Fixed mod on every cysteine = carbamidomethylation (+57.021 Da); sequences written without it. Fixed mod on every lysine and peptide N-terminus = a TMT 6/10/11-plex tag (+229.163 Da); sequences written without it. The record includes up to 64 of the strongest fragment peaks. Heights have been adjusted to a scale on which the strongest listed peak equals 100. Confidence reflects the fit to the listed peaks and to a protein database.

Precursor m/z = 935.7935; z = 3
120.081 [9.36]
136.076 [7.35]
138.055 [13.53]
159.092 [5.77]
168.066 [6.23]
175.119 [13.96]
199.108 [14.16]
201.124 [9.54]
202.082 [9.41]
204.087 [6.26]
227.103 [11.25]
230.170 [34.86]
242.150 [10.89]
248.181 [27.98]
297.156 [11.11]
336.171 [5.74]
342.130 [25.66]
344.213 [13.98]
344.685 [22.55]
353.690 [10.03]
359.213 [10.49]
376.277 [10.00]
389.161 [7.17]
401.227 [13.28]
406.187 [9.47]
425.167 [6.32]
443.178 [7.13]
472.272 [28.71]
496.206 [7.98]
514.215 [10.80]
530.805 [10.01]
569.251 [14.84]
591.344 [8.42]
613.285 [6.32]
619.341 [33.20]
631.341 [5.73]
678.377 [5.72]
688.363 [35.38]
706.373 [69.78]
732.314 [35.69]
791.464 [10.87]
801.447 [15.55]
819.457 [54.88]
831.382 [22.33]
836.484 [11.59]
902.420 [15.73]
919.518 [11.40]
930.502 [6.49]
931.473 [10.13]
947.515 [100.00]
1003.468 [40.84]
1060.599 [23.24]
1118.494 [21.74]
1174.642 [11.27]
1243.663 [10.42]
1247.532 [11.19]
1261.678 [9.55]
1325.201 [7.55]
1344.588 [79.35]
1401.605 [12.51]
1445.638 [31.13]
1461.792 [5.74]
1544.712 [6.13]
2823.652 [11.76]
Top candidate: NQFSLQLNSVTPEDTAVYYCAR
Confidence: 99%
Other candidates: none close
Formula: C120[13C]4H190N31[15N]O40S; Mass error: -2.0 ppm; Organism: Homo sapiens
Matched peaks:
mz,ion
947.515,b6
1344.588,y11
706.373,b4
819.457,b5
1003.468,y8
732.314,y5
688.363,b4-H2O
230.170,cleaved tag
619.341,b3
1445.638,y12
472.272,b2
342.130,int PED
1060.599,b7
831.382,y6
1118.494,y9
902.420,y7
801.447,b5-H2O
569.251,y4
199.108,int TP
344.213,b1
175.119,y1
919.518,a6
1174.642,b8
227.103,int PE
1247.532,y10
242.150,int LQ
791.464,a5
514.215,int PEDTA
1243.663,b9-H2O
1261.678,b9
201.124,int SL
406.187,y3
202.082,int NS
120.081,Imm-F
591.344,a3
136.076,Imm-Y
389.161,y3-NH3
443.178,int TPED
613.285,int PEDTAV
1544.712,y13
1461.792,b11
678.377,a4

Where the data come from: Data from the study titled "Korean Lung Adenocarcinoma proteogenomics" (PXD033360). The sample under study is from Homo sapiens. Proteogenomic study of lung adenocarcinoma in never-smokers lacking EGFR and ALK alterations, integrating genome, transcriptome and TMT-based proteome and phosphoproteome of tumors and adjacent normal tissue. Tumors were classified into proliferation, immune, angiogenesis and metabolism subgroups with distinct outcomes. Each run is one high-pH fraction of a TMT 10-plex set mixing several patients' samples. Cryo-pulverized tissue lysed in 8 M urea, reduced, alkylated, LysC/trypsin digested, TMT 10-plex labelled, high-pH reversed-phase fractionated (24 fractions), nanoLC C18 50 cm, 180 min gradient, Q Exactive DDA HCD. Sample conditions: material: lung tissue; clinical group: never-smoker lung adenocarcinoma without EGFR or ALK alteration; extract: tryptic peptides, high-pH reversed-phase fraction, global proteome; fraction: 18. Protease: trypsin. Mass spectrometer Q Exactive, fragmentation HCD.